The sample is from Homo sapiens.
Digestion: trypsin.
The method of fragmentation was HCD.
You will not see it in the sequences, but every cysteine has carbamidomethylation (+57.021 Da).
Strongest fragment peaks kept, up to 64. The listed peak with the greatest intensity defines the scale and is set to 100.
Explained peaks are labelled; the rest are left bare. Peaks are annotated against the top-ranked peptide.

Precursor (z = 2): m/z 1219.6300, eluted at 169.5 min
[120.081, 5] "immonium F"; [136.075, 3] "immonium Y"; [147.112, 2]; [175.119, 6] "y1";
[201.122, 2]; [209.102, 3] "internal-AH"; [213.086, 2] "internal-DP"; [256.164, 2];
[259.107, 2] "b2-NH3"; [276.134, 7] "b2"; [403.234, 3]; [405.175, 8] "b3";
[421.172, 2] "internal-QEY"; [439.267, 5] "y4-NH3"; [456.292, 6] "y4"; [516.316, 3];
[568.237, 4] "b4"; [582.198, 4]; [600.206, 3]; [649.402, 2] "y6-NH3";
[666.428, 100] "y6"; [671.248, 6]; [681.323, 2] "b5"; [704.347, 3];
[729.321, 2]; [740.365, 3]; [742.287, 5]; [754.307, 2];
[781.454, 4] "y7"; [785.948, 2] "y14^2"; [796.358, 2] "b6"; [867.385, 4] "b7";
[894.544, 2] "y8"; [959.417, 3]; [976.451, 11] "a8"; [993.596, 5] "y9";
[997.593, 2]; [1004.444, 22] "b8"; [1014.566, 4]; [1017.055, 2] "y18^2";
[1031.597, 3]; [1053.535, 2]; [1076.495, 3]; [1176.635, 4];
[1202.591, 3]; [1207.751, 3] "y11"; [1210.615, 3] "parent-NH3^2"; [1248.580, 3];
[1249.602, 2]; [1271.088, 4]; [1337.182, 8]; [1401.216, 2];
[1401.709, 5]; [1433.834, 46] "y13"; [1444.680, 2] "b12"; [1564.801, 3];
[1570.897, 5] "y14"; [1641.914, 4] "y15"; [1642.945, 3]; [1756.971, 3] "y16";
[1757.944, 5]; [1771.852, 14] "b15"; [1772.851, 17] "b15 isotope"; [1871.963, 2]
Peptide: FQEYIDAHPETIVLDPLPAIR via the M+1 peak
Estimated confidence: good, 90%
Mods: none; Calculated monoisotopic mass: 2436.2689 Da; Intensity explained: 76%; Backbone bonds with an ion: 14 of 20; Protein match: Inositol-tetrakisphosphate 1-kinase (ITPK1, Q13572); Precursor neutral mass: 2437.245 Da (M+1 peak); Order taken from the database: F1-Q2, P9-E10, T11-I12, P16-L17, P18-I20